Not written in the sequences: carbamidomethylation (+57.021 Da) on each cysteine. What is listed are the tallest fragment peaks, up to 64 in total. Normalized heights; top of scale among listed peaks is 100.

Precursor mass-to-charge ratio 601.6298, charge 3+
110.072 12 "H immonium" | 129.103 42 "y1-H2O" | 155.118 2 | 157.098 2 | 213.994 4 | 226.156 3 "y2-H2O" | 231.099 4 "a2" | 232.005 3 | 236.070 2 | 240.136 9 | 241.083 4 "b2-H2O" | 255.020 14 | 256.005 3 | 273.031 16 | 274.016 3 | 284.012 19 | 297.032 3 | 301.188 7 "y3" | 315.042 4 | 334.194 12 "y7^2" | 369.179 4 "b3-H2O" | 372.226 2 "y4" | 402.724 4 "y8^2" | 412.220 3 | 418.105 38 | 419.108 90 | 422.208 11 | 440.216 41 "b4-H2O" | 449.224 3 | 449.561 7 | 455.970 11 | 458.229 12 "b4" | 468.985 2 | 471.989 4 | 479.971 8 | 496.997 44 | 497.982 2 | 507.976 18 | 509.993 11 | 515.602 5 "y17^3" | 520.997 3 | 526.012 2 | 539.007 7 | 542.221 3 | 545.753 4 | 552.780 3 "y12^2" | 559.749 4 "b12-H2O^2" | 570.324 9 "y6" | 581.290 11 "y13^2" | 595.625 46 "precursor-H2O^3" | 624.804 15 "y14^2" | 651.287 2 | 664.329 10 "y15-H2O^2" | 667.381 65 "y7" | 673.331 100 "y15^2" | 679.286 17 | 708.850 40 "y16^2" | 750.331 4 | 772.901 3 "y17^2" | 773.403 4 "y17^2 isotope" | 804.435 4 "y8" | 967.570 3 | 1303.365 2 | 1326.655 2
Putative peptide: EEKAPSGGGGEHPPTAGPK (prob. 99%)
Theoretical neutral mass: 1801.8595 Da | Explained intensity: 55% | Bond coverage: 11 of 18 | Species: Homo sapiens | Neutral mass: 1801.868 Da | Order taken from the database: G8-E11, P14-T15, G17-K19

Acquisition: Sample origin: Homo sapiens. Acquired with HCD fragmentation.